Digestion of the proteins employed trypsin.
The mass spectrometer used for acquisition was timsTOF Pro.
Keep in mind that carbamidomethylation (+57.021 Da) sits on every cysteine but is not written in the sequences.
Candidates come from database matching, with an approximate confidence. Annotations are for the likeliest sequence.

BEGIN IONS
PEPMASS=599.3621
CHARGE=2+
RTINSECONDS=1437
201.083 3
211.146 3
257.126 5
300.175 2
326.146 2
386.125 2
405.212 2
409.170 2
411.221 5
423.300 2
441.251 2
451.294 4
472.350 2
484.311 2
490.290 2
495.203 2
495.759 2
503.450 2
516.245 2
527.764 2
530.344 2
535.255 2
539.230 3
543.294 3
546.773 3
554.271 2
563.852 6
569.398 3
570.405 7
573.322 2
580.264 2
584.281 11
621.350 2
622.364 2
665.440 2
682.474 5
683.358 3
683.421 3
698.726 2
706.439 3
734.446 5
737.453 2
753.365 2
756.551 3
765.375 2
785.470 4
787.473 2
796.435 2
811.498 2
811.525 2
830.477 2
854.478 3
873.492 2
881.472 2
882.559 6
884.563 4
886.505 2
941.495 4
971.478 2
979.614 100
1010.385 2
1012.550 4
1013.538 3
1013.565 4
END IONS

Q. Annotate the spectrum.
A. 472.350 (y4); 569.398 (y5 +P); 682.474 (y6 +L); 811.525 (y7 +E); 882.559 (y8 +A); 979.614 (y9 +P); 563.852 (y10(2+) +F); 516.245 (b5); 411.221 (internal PAEL)

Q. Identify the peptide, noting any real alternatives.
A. AFPAELPLLVK (99%)

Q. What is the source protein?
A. Single-stranded-DNA-specific exonuclease RecJ (Amuc_0051, B2ULA8), residues 22 to 32.